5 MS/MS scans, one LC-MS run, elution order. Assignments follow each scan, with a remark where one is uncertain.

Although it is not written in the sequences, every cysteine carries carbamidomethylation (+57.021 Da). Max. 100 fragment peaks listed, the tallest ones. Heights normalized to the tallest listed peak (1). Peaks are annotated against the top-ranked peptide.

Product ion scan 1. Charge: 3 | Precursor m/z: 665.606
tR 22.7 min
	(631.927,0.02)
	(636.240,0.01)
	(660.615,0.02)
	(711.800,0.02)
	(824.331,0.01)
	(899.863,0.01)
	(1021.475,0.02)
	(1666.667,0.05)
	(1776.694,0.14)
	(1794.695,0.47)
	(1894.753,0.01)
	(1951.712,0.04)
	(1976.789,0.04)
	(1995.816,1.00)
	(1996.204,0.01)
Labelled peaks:
m/z 1021.475: y9
m/z 1794.695: y15
m/z 631.927: y16+++
m/z 636.240: b11++
m/z 824.331: y14-H2O++
m/z 1776.694: y15-H2O
Suggested sequence: TVEEDHPIPEAVDEAYK, carrying an iron(III) ion in place of three protons (+52.911 Da) at an undetermined site (tentative, 40%)

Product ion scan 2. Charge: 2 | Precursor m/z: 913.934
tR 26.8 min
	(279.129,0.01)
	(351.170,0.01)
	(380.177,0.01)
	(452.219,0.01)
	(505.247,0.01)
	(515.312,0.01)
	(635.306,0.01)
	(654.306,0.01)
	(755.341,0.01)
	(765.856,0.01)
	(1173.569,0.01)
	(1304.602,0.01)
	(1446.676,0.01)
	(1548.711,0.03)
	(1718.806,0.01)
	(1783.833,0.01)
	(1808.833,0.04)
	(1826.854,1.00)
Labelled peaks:
m/z 515.312: y5
m/z 1173.569: y12
m/z 1304.602: y13
m/z 351.170: b3
m/z 452.219: b4
m/z 755.341: b7
m/z 505.247: b5-H2O
m/z 1826.854: prec
Suggested sequence: [+43.0058]-GHLTAMTGDGVNDAPSLK (speculative, 35%)

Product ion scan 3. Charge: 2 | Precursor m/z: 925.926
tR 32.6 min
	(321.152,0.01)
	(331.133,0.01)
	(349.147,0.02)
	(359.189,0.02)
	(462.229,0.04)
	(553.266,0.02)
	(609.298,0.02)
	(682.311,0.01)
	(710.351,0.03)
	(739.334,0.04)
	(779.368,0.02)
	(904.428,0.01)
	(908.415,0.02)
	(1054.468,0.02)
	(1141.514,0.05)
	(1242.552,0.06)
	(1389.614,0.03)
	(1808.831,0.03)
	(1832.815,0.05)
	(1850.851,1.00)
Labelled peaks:
m/z 359.189: y3
m/z 553.266: y5
m/z 682.311: y6
m/z 739.334: y7
m/z 1054.468: y10
m/z 1141.514: y11
m/z 1242.552: y12
m/z 1389.614: y13
m/z 349.147: b3
m/z 462.229: b4
m/z 609.298: b5
m/z 710.351: b6
m/z 331.133: b3-H2O
m/z 779.368: b7-H2O
m/z 908.415: b8-H2O
m/z 321.152: a3
Suggested sequence: [+43.0058]-GTFLFTSESVGEGHPDK (fair, 80%)

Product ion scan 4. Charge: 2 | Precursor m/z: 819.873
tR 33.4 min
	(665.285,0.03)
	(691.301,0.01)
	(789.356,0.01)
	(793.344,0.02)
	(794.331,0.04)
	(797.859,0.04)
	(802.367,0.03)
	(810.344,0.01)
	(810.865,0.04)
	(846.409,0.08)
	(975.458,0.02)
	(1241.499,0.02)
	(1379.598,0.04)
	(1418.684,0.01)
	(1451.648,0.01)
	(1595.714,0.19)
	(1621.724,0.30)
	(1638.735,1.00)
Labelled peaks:
m/z 846.409: y8
m/z 975.458: y9
m/z 793.344: b7
m/z 810.865: prec-H2O++
m/z 1638.735: prec
Suggested sequence: AVLVDLEPGTMDAVR + an iron(III) ion in place of three protons (+52.911 Da) (site open) (tentative, 40%)

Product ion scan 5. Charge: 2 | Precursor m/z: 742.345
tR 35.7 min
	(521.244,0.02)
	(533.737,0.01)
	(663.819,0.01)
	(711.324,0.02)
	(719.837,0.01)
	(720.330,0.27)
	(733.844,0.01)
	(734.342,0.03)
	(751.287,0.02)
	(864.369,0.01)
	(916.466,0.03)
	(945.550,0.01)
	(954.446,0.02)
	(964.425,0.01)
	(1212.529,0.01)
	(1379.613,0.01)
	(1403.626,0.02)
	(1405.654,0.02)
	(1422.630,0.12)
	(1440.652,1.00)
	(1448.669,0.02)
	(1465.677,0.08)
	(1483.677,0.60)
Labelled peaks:
m/z 521.244: y5
m/z 945.550: y9
m/z 751.287: b6
m/z 864.369: b7
m/z 733.844: prec-NH3++
m/z 1483.677: prec
Suggested sequence: DIQEVILVGGMTR and an iron(III) ion in place of three protons (+52.911 Da), position not fixed by the fragments (tentative, 40%)

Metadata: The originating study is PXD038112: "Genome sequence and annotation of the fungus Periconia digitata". This sample is of Periconia digitata origin. Experimental condition: strain: Y3 (CNCM I-4278); material: mycelium. Protease used: trypsin. Acquired on timsTOF Pro.